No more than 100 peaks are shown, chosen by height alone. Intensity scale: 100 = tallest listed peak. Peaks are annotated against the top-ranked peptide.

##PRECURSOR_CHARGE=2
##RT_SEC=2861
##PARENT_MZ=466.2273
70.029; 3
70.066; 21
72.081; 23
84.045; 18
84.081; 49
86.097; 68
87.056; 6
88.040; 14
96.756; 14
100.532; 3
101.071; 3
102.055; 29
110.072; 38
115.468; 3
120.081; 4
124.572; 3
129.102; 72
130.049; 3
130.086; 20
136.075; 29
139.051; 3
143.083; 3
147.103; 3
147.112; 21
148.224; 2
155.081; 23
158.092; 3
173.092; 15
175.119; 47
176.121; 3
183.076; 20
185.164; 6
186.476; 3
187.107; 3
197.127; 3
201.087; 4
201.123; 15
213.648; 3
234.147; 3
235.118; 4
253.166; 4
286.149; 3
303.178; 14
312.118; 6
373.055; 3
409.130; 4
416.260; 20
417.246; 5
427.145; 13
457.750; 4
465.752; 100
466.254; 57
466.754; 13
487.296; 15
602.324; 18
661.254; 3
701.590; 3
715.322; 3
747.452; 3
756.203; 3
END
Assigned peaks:
ion	m/z
y(1)	175.12
y(2)	303.18
y(3)	416.26
y(4)	487.30
y(5)	602.32
b(2)	201.09
y(1)-NH3	158.09
y(2)-NH3	286.15
b(2)-H2O	183.08
b(3)-H2O	312.12
b(4)-H2O	427.15
a(1)	102.06
a(2)	173.09
Imm-E-H2O	84.05
Imm-L/I	86.10
Imm-D	88.04
Imm-Q	101.07
y(1) isotope	176.12
Leading candidate: EAEDALQR, 99%
Theoretical neutral mass: 930.4407 Da
Intensity explained: 35%
Backbone bonds with an ion: 6 of 7
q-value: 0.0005
Protein match: Tropomyosin (TRIADDRAFT_60383, B3S827)
Residues: 14-21
Measured neutral mass: 930.440 Da

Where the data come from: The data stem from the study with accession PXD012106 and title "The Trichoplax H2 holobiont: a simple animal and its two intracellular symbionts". Derived from Trichoplax sp. H2. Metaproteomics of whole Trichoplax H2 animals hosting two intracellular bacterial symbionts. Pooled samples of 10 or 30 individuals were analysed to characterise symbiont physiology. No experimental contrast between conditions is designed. Experimental condition: material: whole animals. Digest: trypsin. Run on Q Exactive, fragmented with HCD.